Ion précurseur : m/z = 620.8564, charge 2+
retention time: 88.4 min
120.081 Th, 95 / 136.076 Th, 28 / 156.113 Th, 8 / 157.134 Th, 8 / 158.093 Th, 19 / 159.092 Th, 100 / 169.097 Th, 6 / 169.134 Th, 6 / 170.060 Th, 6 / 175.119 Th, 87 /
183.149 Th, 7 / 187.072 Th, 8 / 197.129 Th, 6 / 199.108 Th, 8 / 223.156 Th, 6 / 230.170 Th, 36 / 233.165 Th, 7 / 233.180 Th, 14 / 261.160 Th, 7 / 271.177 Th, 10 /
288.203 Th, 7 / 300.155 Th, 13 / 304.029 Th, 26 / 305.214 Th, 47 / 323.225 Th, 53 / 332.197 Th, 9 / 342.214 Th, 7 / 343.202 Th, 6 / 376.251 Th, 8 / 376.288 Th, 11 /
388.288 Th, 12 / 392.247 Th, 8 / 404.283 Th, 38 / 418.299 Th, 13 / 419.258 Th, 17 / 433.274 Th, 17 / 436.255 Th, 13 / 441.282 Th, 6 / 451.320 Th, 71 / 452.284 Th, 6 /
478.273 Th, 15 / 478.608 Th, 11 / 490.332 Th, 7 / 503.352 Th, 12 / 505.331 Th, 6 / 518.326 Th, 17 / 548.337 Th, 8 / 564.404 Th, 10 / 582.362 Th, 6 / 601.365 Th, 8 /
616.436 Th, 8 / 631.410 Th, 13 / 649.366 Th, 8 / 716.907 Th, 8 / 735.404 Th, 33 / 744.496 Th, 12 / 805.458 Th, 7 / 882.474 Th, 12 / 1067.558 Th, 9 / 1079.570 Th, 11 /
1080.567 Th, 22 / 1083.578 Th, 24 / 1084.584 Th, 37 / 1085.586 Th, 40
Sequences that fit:
* [TMTpro]-MGELFALR (confidence 98%)
Elemental formula: C50[13C]7H94N12[15N]2O14S; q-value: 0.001; Source protein: DUF155 domain-containing protein (Rmnd1, Q1W176); Location: 354-361; Residues the ladder does not order: G2-L4
Interpreted peaks: 120.081 is imm. F, 175.119 is y1, 305.214 is cleaved tag, 735.404 is b4, 158.093 is y1-NH3, 300.155 is internal GEL, 436.255 is b1, 882.474 is b5, 271.177 is y2-NH3, 332.197 is internal LFA, 805.458 is y7, 288.203 is y2, 342.214 is y3-NH3

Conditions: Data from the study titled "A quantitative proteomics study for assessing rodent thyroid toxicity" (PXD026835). The material is from Rattus norvegicus. Recorded for this sample: strain: Wistar (RjHan:WI), male; material: liver; fraction: 1. Cleaved with trypsin. The measurements used Q Exactive HF as the mass spectrometer and HCD for fragmentation.